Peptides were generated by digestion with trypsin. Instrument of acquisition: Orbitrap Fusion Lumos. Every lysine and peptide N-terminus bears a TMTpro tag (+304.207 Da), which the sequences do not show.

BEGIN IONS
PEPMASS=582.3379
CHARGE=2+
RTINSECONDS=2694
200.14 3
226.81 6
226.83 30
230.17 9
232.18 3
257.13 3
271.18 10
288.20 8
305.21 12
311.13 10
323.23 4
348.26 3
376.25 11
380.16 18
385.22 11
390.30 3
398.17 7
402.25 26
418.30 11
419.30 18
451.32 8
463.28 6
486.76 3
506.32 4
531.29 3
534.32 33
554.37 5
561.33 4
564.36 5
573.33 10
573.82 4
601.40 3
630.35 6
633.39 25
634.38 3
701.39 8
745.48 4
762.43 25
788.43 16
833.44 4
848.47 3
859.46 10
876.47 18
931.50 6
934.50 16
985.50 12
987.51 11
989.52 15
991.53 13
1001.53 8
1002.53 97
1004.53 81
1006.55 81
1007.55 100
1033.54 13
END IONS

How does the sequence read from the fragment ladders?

Precursor neutral mass is 1162.661 Da (m/z 582.3379, charge state 2+).

y ions read from the C-terminal end; the starting point is water plus a proton (19.018):
y2 288.20: +269.18 = a gap that may be L/I + R (this step gives no order)
y3 402.25: +114.05 = N
y4 531.29: +129.04 = E
y5 630.35: +99.06 = V
y6 701.39: +71.04 = A
y7 788.43: +87.04 = S
Last y ion to MH+: 375.24 = A with the terminal +304.21

b series (read from the N-terminus; start 1.007, a proton):
b1 376.25: +375.24 = A with the terminal +304.21
b2 463.28: +87.03 = S
b3 534.32: +71.04 = A
b4 633.39: +99.07 = V
b5 762.43: +129.04 = E
b6 876.47: +114.04 = N
Beyond the last b ion, up to the whole peptide (MH+, less water): 269.19 = a gap that may be L/I + R (this step gives no order)

Combined: ASAVEN(269.18 Da). These steps give only the mass of each gap.

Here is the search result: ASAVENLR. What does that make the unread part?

269.18 Da is LR, whose residues add up to 269.185.
Total: 1162.663 Da calculated, 1162.661 Da from the precursor.

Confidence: confident
Annotated peaks: y2-NH3 (271.18), y2 (288.20), intact tag (305.21), a1 (348.26), b1 (376.25), y3-NH3 (385.22), y3 (402.25), b2 (463.28), a3 (506.32), y4 (531.29), b3 (534.32), precursor-H2O(2+) (573.33), precursor-NH3(2+) (573.82), y5 (630.35), b4 (633.39), y6 (701.39), b5 (762.43), y7 (788.43), a6 (848.47), b6 (876.47)